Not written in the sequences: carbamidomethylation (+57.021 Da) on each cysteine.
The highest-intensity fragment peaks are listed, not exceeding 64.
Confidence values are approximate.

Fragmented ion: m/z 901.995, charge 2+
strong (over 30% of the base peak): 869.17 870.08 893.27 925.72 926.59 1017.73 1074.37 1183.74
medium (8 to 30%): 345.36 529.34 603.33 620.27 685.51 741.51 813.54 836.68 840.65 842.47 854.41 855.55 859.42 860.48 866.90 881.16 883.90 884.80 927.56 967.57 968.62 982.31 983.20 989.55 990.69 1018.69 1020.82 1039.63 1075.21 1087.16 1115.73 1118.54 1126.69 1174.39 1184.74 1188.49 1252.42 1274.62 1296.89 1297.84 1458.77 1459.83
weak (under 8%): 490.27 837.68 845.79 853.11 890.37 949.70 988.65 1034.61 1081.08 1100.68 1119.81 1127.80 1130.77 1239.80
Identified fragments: 345.36 is y3, 529.34 is y5, 685.51 is y7, 813.54 is y8, 926.59 is y9, 1039.63 is y10, 1126.69 is y11, 1183.74 is y12, 1296.89 is y13, 620.27 is b6, 1118.54 is b11, 1274.62 is b13, 1458.77 is b15, 490.27 is b5-17, 603.33 is b6-17, 859.42 is b9-18, 1100.68 is b11-18, 893.27 is prec-18^2+, 927.56 is y9 isotope, 1127.80 is y11 isotope, 1184.74 is y12 isotope, 1297.84 is y13 isotope, 1459.83 is b15 isotope
Top hit: NFGGMIGSILQGVLATPK 99%
Calculated mass: 1801.9760 Da
Stretches of unproven order: N1-M5, G12-V13, L14-A15, T16-K18

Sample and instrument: This one is from Magallana gigas. Sample details: material: gill mitochondria; extract: phosphoprotein-enriched mitochondrial proteins. Proteins were digested with trypsin. Fragment tolerance: 0.5 m/z.